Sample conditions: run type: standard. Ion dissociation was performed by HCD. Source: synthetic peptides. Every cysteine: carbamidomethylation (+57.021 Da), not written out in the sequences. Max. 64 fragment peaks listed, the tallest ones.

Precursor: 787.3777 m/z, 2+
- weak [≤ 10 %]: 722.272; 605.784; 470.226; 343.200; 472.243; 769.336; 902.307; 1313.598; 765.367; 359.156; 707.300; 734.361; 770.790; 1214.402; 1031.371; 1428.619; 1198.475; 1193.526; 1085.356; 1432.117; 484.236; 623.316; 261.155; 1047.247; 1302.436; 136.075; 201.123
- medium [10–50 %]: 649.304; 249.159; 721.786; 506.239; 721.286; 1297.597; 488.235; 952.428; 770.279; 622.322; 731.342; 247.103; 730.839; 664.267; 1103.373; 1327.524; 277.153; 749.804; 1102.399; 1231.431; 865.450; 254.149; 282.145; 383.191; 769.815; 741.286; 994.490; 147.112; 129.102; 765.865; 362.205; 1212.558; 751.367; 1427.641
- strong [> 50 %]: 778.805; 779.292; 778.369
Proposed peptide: LYSSEESRPYTNK
Certainty: 99%
Formula: C68H104N18O25
Calculated monoisotopic mass: 1572.7420 Da
Mass error: -0.7 ppm
Measured neutral mass: 1572.741 Da
Order taken from the database: S4-E5, S7-R8, P9-Y10
Assigned peaks:
* 129.102 = y(1)-H2O
* 136.075 = immonium Y
* 147.112 = y(1)
* 249.159 = a(2)
* 261.155 = y(2)
* 277.153 = b(2)
* 362.205 = y(3)
* 605.784 = y(10)^2
* 622.322 = y(5)
* 649.304 = y(11)^2
* 730.839 = y(12)^2
* 731.342 = y(12)^2 13C
* 778.369 = p-H2O^2
* 865.450 = y(7)
* 952.428 = b(8)
* 994.490 = y(8)
* 1193.526 = y(10)-NH3
* 1212.558 = b(10)
* 1297.597 = y(11)
* 1313.598 = b(11)
* 1427.641 = b(12)